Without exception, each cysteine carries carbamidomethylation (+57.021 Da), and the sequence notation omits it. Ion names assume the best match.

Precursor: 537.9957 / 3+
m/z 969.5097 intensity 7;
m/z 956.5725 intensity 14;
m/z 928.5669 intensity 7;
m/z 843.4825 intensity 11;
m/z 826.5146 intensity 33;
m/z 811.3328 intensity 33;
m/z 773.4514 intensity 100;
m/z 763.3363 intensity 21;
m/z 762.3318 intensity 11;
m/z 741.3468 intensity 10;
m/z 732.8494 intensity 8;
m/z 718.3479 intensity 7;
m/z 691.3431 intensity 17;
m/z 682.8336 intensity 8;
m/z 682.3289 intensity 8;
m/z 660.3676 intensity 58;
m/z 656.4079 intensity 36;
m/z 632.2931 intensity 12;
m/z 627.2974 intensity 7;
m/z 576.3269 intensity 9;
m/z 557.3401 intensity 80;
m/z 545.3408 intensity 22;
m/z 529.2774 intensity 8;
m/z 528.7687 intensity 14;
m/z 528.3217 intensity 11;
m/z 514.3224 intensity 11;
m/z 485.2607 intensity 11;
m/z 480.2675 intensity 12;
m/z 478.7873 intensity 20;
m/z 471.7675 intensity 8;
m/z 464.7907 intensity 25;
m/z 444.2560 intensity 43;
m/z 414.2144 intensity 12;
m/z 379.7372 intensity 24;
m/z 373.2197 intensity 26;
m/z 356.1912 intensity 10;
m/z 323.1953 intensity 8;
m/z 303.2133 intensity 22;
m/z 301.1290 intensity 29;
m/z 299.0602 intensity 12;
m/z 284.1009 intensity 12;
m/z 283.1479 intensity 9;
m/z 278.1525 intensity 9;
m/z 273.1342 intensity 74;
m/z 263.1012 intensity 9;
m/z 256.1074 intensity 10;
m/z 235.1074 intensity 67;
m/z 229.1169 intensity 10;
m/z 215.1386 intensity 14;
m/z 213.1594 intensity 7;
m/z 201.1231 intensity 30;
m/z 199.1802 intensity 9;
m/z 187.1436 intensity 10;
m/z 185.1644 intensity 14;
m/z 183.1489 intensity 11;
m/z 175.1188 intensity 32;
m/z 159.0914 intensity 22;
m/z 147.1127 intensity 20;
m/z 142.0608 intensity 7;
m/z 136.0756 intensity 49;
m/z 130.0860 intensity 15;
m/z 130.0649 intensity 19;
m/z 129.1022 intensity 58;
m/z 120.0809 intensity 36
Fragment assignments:
y1: 175.1188
y3: 373.2197
y4: 444.2560
y5: 557.3401
y6: 656.4079
y8: 826.5146
b4: 576.3269
b7: 843.4825
b8: 956.5725
b8^2: 478.7873
b9^2: 528.3217
y3-NH3: 356.1912
a8: 928.5669
imm Y: 136.0756
Sequences that fit:
#1 RKQYPLGLVLAPTR 99%
PTMs: none
Chemical formula: C74H126N22O18
Bonds covered: 8 of 13
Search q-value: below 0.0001
Observed mass: 1610.965 Da
Residues whose order the peaks leave open: R1-Y4, P5-L6, P12-T13

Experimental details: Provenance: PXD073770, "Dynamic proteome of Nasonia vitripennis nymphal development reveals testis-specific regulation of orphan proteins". In terms of species, the sample is from Nasonia vitripennis. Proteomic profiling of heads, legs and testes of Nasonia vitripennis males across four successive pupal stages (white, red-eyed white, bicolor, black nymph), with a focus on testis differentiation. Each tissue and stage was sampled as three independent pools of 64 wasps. Peptides were produced with trypsin as the protease. These spectra were measured on Q Exactive HF.